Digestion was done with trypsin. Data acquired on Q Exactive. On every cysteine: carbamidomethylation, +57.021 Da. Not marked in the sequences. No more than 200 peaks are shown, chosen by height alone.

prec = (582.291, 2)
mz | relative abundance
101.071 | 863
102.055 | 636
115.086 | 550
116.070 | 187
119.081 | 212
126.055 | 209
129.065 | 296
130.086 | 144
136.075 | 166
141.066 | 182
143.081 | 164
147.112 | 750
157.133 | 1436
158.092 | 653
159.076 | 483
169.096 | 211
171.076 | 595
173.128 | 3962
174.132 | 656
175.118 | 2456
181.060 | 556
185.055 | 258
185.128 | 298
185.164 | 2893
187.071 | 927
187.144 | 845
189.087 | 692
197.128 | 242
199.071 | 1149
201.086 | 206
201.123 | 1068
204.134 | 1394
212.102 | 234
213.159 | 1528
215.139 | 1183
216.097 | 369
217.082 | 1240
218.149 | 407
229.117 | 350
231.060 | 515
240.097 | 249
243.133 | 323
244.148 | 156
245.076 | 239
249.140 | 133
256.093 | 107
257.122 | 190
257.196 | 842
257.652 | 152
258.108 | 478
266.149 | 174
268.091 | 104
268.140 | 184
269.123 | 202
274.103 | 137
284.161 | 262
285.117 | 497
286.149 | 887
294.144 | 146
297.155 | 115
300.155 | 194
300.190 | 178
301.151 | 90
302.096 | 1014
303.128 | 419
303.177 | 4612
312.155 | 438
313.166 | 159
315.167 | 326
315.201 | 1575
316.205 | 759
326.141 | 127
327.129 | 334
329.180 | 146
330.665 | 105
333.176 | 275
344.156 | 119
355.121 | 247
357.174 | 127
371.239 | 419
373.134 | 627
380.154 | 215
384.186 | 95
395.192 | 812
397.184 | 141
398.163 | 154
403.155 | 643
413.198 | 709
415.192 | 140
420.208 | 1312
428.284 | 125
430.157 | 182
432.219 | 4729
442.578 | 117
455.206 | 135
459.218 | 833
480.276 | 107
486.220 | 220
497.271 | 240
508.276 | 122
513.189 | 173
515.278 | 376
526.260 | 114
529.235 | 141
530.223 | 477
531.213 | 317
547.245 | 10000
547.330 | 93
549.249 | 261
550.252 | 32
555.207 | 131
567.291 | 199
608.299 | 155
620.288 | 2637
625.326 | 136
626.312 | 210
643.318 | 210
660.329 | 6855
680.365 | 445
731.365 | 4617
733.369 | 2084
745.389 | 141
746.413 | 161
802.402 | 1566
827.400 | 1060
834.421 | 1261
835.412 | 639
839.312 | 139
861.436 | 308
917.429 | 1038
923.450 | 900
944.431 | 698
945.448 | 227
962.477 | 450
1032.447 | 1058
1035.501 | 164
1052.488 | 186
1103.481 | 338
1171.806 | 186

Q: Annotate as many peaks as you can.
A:
m/z 102.055: a1
m/z 130.086: y1-NH3
m/z 147.112: y1
m/z 189.087: a2
m/z 199.071: b2-H2O
m/z 204.134: y2
m/z 217.082: b2
m/z 312.155: b3-H2O
m/z 315.167: y3-H2O
m/z 333.176: y3
m/z 413.198: b4-H2O
m/z 420.208: y4
m/z 549.249: y5
m/z 550.252: y5+i
m/z 620.288: y6
m/z 733.369: y7
m/z 834.421: y8

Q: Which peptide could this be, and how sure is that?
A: ESLTLAESEGK, high
Likely co-fragmented peptide: VLSNTQADDAAIDEQR/3 at m/z 582.61, with y1 175.118, b2 213.159, b3 300.190, y2 303.177, y3 432.219, b5 515.278, y4 547.245, y5 660.329, y6 731.365, y7 802.402, y8 917.429, b9 944.431